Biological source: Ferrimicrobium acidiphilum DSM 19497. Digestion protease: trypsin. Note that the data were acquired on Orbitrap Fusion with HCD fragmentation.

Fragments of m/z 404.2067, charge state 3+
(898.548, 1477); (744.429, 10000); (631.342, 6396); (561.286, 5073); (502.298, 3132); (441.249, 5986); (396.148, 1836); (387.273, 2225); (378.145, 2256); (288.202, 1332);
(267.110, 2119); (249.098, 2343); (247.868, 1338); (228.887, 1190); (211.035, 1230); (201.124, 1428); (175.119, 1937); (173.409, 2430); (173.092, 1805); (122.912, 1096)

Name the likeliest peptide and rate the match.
{"AEEHLEDVLR": "almost certain, 99%"}

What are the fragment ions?
m/z 744.429: y6
m/z 631.342: y5
m/z 441.249: y7^2
m/z 561.286: y9-18^2
m/z 502.298: y4
m/z 249.098: internal-EH-18
m/z 387.273: y3
m/z 267.110: internal-EH
m/z 175.119: y1
m/z 173.092: a2
m/z 288.202: y2

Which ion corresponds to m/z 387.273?
The identity of the m/z 387.273 peak is y3: the last 3 residues (VLR), charge 1+.

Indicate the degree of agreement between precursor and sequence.
Since the calculated m/z is 404.2069, the error works out to -0.6 ppm.